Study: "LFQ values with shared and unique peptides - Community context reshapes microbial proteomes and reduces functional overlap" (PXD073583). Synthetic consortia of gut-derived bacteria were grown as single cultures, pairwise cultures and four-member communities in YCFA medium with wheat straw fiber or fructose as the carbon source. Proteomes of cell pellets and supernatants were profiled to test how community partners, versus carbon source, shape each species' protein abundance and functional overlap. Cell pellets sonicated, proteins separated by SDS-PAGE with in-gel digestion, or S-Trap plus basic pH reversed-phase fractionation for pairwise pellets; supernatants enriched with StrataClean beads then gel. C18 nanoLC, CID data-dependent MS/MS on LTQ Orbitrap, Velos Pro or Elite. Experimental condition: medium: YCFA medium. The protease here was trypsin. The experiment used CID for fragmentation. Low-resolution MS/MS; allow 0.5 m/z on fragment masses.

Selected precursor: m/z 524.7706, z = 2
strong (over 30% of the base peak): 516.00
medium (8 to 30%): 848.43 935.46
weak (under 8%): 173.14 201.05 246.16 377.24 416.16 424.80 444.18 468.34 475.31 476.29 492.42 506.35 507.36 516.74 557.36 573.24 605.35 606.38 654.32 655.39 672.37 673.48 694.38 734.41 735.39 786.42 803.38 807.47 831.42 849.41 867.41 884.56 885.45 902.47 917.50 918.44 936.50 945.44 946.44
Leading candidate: LSNEEVMVK
Probability: 99%
Alternative assignments: none
Modifications: none
Formula: C44H77N11O16S
Calculated monoisotopic mass: 1047.5270 Da
Precursor error: -0.4 ppm
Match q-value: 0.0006
Organism: Butyrivibrio fibrisolvens
Fragment assignments:
ion	m/z
a2	173.14
b2	201.05
y2	246.16
y3	377.24
y7^2	424.80
b4	444.18
y8^2	468.34
y4	476.29
precursor-H2O^2	516.00
b5	573.24
y5	605.35
y5 iso1	606.38
b6	672.37
y6	734.41
y6 iso1	735.39
b7	803.38
y7	848.43
y7 iso1	849.41
b8-NH3	885.45
b8	902.47
y8	935.46
y8 iso1	936.50